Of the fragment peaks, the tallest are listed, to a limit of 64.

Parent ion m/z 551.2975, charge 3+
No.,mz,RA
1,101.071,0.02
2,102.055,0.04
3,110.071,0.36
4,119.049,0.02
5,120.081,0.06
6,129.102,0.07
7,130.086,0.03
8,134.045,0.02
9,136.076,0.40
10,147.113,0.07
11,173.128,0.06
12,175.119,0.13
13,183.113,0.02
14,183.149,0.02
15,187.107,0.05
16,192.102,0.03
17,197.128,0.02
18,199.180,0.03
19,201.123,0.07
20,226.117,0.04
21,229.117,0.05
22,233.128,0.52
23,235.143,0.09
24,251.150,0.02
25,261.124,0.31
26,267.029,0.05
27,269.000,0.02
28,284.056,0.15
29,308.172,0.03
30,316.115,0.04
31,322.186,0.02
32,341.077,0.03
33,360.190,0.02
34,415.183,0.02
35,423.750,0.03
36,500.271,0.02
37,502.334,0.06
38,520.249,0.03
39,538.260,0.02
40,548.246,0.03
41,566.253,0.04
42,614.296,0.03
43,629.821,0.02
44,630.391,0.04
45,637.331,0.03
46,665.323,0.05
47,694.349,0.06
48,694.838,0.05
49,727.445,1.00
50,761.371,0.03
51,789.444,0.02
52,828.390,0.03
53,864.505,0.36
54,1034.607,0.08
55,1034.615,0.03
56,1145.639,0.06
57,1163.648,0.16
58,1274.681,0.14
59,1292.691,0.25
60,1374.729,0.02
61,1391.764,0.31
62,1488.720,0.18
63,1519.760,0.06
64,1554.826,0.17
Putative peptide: PYVEEGLHPQTIIR
Confidence: confident
PTMs: none; Calculated monoisotopic mass: 1650.8730 Da; Intensity explained: 75%; Backbone bonds with an ion: 10 of 13; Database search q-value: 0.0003; Order taken from the database: G6-L7, T11-I13
Interpreted peaks: 101.071 [Q immonium], 102.055 [E immonium], 110.071 [H immonium], 136.076 [Y immonium], 175.119 [y1], 201.123 [int(VE-CO)], 226.117 [int(PQ)], 229.117 [int(VE)], 233.128 [a2], 251.150 [int(LH)], 261.124 [b2], 308.172 [int(GLH)], 316.115 [int(EEG)], 360.190 [b3], 415.183 [int(VEEG)], 423.750 [y7-H2O(2+)], 502.334 [y4], 630.391 [y5], 727.445 [y6], 864.505 [y7], 1034.607 [y9], 1145.639 [y10-H2O], 1163.648 [y10], 1274.681 [y11-H2O], 1292.691 [y11], 1374.729 [y12-NH3], 1391.764 [y12], 1554.826 [y13]

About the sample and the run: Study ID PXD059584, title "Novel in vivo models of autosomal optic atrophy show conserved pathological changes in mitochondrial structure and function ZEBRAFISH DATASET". Sampled organism(s): Danio rerio. Experimental condition: material: larval heads. The digest was prepared with trypsin. Note that the instrument was Q Exactive. Processing: isotope clusters collapsed and converted to charge 1; other peaks left as measured.